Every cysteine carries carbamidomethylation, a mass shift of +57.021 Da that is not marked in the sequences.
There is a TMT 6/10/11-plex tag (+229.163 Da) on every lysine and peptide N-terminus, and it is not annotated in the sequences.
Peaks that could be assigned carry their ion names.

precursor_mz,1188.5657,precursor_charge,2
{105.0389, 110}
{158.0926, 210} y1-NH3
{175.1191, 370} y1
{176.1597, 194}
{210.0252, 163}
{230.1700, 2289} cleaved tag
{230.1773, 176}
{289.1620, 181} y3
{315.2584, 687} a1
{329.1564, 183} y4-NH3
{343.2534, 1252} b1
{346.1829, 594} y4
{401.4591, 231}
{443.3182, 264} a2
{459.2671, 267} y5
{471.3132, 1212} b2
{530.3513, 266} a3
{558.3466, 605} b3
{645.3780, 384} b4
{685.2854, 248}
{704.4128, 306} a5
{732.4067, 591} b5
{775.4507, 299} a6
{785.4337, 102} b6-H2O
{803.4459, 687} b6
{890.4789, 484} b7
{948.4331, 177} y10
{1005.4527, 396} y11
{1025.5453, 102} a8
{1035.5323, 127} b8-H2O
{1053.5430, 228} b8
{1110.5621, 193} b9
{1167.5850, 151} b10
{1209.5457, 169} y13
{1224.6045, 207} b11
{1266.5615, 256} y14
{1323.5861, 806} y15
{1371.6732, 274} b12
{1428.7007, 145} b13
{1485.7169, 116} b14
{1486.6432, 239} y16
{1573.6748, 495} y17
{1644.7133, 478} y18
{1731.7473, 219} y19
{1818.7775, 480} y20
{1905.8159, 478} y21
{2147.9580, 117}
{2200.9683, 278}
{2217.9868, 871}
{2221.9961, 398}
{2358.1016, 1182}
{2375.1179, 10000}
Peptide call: LQSSSASYGGGFGGGSCQLGGGR
Confidence: firm, 99%
Modifications: only the fixed ones | Matched intensity: 55% | Bond coverage: 18 of 22 | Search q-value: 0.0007 | Source protein: Keratin, type I cytoskeletal 13 (KRT13, P13646) | Protein positions: 5-27 | Taxon: Homo sapiens

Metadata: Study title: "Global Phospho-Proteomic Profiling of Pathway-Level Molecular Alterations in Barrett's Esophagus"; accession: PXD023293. Organism(s): Homo sapiens. Protease used: trypsin. The data come from Q Exactive HF-X. Processing: isotope clusters collapsed and converted to charge 1; other peaks left as measured.